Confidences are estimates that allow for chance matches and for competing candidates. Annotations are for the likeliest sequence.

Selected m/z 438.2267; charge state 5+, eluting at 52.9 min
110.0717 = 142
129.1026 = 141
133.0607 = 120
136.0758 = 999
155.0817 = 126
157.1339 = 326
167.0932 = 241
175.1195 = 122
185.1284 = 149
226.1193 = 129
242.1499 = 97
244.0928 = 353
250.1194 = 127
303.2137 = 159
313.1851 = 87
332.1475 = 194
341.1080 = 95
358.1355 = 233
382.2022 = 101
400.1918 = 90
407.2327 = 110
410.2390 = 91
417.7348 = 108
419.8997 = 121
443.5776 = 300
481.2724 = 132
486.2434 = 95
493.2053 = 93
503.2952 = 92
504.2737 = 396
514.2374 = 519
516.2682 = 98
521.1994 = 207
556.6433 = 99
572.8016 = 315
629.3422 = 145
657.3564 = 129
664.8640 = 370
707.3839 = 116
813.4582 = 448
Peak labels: 175.1195 -> y1 +R | 303.2137 -> y2 +K | 503.2952 -> y4 +AE | 813.4582 -> y7 +PNV | 407.2327 -> y7^2+ | 504.2737 -> y8^2+ +H[Carbamidomethyl] | 572.8016 -> y9^2+ +H | 382.2022 -> y9^3+ | 629.3422 -> y10^2+ +I | 419.8997 -> y10^3+ | 664.8640 -> y11^2+ +A | 443.5776 -> y11^3+ | 481.2724 -> y12^3+ +I | 244.0928 -> b2 +DQ | 358.1355 -> b3 +N | 521.1994 -> b4 +Y | 341.1080 -> b3-17 | 493.2053 -> a4 | 155.0817 -> int PG | 157.1339 -> int AI-28 | 185.1284 -> int AI | 226.1193 -> int PGA | 242.1499 -> int GAI | 313.1851 -> int GAIA | 332.1475 -> int HH[Carbamidomethyl] | 410.2390 -> int PGAIA | 516.2682 -> int AIHH[Carbamidomethyl] | 110.0717 -> imm. H | 136.0758 -> imm. Y
Top candidate: DQNYPGAIAIHH[Carbamidomethyl]PNVAEKR
Confidence: probable, 85%
Also possible: DQNYPGAIAIH[Carbamidomethyl]HPNVAEKR (unlikely, 5%)
The fragments leave the site open.
Modified residues: carbamidomethylation on H12 | Theoretical neutral mass: 2186.0981 Da | Matched intensity: 78% | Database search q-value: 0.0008 | Species: Achromobacter lyticus | Order taken from the database: D1-Q2, P5-A7, P13-V15, A16-E17

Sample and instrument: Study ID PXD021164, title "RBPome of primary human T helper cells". Source organism: Homo sapiens. Conditions of this sample: material: CD4+ T helper cells (TH0 culture); treatment: UV crosslinking; extract: oligo-dT RNA interactome capture eluate, RNase treated. Peptides were generated by digestion with trypsin. Measured on Q Exactive HF (HCD).